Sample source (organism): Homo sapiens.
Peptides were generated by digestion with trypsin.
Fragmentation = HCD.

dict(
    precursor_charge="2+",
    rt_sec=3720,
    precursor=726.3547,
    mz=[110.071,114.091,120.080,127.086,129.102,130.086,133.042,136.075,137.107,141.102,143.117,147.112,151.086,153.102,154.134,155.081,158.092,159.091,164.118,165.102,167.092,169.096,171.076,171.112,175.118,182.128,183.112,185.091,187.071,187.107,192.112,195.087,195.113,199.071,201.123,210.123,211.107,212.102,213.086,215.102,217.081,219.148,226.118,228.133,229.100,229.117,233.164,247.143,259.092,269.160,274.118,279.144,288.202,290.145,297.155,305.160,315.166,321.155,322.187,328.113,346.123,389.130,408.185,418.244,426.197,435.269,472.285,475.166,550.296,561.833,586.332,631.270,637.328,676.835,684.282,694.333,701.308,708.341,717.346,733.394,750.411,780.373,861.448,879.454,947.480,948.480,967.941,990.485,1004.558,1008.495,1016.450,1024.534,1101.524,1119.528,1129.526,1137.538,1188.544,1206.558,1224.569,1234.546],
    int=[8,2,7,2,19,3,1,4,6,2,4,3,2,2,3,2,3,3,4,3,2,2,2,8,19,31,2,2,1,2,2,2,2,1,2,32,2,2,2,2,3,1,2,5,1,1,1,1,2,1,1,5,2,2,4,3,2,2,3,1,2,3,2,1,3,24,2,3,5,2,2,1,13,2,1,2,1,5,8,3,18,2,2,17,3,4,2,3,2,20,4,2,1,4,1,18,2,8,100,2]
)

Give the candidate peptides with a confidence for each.
(ac)-GKSEEELSDLFR (prob. 99%)

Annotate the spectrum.
120.080 imm(F) | 158.092 y(1)-NH3 | 175.118 y(1) | 183.112 int. LS-H2O | 199.071 int. SE-H2O | 201.123 int. LS | 210.123 b(2)-H2O | 211.107 b(2)-NH3 | 217.081 int. SE | 228.133 b(2) | 229.117 int. DL | 259.092 int. EE | 297.155 b(3)-H2O | 305.160 y(2)-NH3 | 315.166 b(3) | 322.187 y(2) | 328.113 int. SEE-H2O | 346.123 int. SEE | 418.244 y(3)-NH3 | 426.197 b(4)-H2O | 435.269 y(3) | 475.166 int. SEEE | 550.296 y(4) | 637.328 y(5) | 676.835 y(11)(2+) | 684.282 b(6)-H2O | 717.346 parent-H2O(2+) | 750.411 y(6) | 861.448 y(7)-H2O | 879.454 y(7) | 990.485 y(8)-H2O | 1008.495 y(8) | 1119.528 y(9)-H2O | 1137.538 y(9) | 1206.558 y(10)-H2O | 1224.569 y(10)

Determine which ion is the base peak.
The peak at m/z 1224.569 belongs to y(10), i.e. the last 10 residues (SEEELSDLFR), charge 1+.

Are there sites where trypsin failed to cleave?
Cleavage was missed after K2, for a total of 1.